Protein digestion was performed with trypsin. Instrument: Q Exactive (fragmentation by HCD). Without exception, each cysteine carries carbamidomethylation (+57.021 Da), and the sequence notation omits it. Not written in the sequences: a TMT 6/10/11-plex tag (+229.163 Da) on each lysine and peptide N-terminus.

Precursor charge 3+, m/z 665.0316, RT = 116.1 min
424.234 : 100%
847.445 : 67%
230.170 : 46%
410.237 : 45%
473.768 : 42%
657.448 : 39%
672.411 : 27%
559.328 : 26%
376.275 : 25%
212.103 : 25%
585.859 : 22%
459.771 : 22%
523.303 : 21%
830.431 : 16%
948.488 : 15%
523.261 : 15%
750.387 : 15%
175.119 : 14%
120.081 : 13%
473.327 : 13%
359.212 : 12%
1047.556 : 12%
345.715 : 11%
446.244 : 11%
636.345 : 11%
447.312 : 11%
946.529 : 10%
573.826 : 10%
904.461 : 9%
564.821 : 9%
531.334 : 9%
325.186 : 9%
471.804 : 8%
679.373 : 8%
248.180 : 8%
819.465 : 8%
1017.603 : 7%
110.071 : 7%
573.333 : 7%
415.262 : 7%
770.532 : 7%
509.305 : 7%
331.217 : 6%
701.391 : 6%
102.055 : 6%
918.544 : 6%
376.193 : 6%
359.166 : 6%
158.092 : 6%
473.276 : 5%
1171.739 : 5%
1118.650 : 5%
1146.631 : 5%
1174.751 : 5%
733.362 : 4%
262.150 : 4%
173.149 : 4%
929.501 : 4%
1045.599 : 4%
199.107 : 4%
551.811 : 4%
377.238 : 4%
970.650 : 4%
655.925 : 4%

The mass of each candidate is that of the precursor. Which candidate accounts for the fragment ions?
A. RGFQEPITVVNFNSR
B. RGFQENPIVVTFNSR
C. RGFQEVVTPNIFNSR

It is C, RGFQEVVTPNIFNSR. Matched b and y ion counts: 7 for A, 7 for B and 16 for C.

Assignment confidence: 99%
Labelled peaks:
imm E: 102.055
imm F: 120.081
y1-NH3: 158.092
y1: 175.119
internal-TP: 199.107
internal-PN: 212.103
intact tag: 230.170
y2: 262.150
internal-PNI: 325.186
y3-NH3: 359.166
y3: 376.193
b5(2+): 424.234
b6(2+): 473.768
y4: 523.261
b7(2+): 523.303
b8-H2O(2+): 564.821
b3-NH3: 573.333
b8(2+): 573.826
y5: 636.345
b10(2+): 679.373
b4-NH3: 701.391
y6-NH3: 733.362
y6: 750.387
b5-NH3: 830.431
y7: 847.445
b6-NH3: 929.501
b6: 946.529
y8: 948.488
a7: 1017.603
b7: 1045.599
y9: 1047.556
Apparently also in the isolation window: ESLLPIAK, 2+, precursor 664.93. Ions: y1 376.275, b2 446.244, y2 447.312, b3 559.328, y4 657.448, b4 672.411, y5 770.532, y7 970.650